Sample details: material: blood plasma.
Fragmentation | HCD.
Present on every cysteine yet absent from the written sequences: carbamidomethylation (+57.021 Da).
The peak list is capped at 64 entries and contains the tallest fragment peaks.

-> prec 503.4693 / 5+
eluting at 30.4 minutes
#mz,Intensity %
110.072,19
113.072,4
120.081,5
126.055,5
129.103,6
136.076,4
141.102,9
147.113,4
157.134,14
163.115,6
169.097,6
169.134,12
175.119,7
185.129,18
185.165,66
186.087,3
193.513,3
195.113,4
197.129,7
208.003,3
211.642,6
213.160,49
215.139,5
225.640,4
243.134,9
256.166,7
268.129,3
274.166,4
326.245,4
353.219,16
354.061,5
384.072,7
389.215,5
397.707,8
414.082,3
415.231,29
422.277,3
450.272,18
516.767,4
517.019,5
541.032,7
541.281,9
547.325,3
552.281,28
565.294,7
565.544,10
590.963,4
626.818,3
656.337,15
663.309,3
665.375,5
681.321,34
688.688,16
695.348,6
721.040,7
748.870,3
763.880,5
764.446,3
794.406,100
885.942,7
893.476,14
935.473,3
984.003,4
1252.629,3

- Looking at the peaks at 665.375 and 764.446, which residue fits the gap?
  Gap: 99.071 | Match: valine (V) | Residue mass: 99.068

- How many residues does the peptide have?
  Number of residues: 24.

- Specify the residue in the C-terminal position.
  That is lysine (K).

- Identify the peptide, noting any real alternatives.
  LAAPPPPVLMHHGESSQVLHPGNK
P(correct): 99%
Other contenders: none

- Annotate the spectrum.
  147.11 (y1); 415.23 (y4); 665.38 (y6); 764.45 (y7); 1252.63 (y12); 626.82 (y12^2); 695.35 (y13^2); 763.88 (y14^2); 885.94 (y16^2); 590.96 (y16^3); 935.47 (y17^2); 984.00 (y18^2); 656.34 (y18^3); 688.69 (y19^3); 721.04 (y20^3); 185.13 (b2); 256.17 (b3); 353.22 (b4); 450.27 (b5); 547.33 (b6); 541.28 (b16^3); 129.10 (y1-H2O); 157.13 (a2); 422.28 (a5); 110.07 (H immonium)

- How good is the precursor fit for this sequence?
  The expected m/z is 503.4675, making the error +3.7 ppm.

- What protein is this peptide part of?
  Alpha-1B-glycoprotein (A1BG, P04217), residues 204 to 227.